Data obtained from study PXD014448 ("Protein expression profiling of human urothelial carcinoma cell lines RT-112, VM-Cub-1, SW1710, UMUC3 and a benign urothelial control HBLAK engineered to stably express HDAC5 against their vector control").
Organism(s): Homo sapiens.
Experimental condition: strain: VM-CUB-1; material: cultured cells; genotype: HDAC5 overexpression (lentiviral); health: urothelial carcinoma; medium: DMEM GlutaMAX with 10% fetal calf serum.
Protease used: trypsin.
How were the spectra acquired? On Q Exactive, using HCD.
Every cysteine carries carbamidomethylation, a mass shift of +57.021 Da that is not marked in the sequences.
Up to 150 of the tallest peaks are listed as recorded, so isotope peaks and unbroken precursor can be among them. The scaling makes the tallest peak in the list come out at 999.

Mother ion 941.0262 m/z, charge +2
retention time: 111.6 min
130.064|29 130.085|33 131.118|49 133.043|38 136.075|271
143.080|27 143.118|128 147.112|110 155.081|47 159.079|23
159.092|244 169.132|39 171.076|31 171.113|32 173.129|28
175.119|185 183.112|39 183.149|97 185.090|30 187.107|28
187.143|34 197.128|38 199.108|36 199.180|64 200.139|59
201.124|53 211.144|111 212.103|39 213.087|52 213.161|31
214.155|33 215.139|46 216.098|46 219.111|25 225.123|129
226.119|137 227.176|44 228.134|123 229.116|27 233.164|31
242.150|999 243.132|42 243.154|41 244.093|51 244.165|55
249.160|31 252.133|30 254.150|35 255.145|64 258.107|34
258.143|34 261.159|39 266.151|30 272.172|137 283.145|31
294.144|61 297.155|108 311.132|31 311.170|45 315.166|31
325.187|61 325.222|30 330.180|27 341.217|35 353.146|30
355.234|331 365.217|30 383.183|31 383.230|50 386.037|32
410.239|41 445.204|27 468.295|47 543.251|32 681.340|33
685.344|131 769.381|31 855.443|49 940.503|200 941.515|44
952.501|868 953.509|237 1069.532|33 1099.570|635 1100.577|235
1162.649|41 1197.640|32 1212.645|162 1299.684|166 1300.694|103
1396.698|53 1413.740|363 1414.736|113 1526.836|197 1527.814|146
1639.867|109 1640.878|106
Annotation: 175.119 = y1 +R; 272.172 = y2 +P; 468.295 = y4 +PV; 685.344 = y6 +GC; 855.443 = y8 +GI; 952.501 = y9 +P; 1099.570 = y10 +F; 1212.645 = y11 +I; 1299.684 = y12 +S; 242.150 = b2 +LQ; 355.234 = b3 +I; 1413.740 = b13; 255.145 = y2-NH3; 1396.698 = y13-NH3; 225.123 = b2-NH3; 214.155 = a2; 143.118 = GI-CO internal; 155.081 = PG internal; 169.132 = PV-CO internal; 171.113 = GI internal; 173.129 = SI-CO internal; 183.112 = SI-H2O internal; 197.128 = PV internal; 199.180 = IL-CO internal; 200.139 = LN-CO internal; 201.124 = SI internal; 227.176 = IL internal; 228.134 = LN internal; 233.164 = IF-CO internal; 261.159 = IF internal; 297.155 = LNS-H2O internal; 315.166 = LNS internal; 325.187 = PGIG internal; 341.217 = ILN internal; 133.043 = C(cam) immonium; 243.154 = b2 13C; 953.509 = y9 13C; 1100.577 = y10 13C; 1300.694 = y12 13C; 1414.736 = b13 13C
Top candidate: LQILNSIFPGIGCPVPR
Assignment confidence: 99%
PTMs: only the fixed ones
Molecular formula: C86H141N23O22S
Mass error: +1.9 ppm
Explained intensity: 64%
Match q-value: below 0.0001
Protein match: E3 ubiquitin-protein ligase MARCHF5 (MARCHF5, Q9NX47)
Taxon: Homo sapiens
Measured neutral mass: 1880.038 Da